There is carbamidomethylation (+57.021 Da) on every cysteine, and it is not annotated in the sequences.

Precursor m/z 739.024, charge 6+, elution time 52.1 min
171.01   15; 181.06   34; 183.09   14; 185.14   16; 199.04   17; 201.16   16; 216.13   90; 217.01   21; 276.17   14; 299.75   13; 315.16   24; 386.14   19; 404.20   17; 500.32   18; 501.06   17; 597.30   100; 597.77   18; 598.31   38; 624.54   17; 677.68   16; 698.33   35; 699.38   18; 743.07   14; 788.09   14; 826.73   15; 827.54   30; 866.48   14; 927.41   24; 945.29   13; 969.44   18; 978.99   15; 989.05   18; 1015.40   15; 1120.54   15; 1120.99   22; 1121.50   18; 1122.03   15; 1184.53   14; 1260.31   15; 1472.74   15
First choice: SQVAELNDDDKDDEIVFKQPISCVKEEIQETQTPTHSR (90%)
Modified residues: only the fixed ones | Formula: C186H298N52O71S | Bonds covered: 11 of 37 | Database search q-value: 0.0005 | Protein match: MKI67 FHA domain-interacting nucleolar phosphoprotein (NIFK, Q9BYG3) | Protein positions: 247-284 | Organism: Homo sapiens | Neutral mass: 4428.100 Da | Order taken from the database: S1-Q2, E5-E14, I15-Q19, P20-I21, S22-I28, Q29-E30, T31-Q32, T35-R38
Labelled peaks: 500.32 = y4; 597.30 = y5; 698.33 = y6; 927.41 = y8; 1184.53 = y10; 1015.40 = y17++; 1120.99 = y19++; 216.13 = b2; 315.16 = b3; 386.14 = b4; 788.09 = b14++; 199.04 = b2-NH3; 699.38 = y6 13C

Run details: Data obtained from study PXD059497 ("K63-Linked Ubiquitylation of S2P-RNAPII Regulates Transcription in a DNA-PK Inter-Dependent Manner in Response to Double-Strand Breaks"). The origin of the sample is Homo sapiens. The digestion used trypsin. Mass spectrometer: Orbitrap Fusion Lumos. Fragmentation method: HCD. Fragment masses are of low resolution, good to about 0.5 m/z.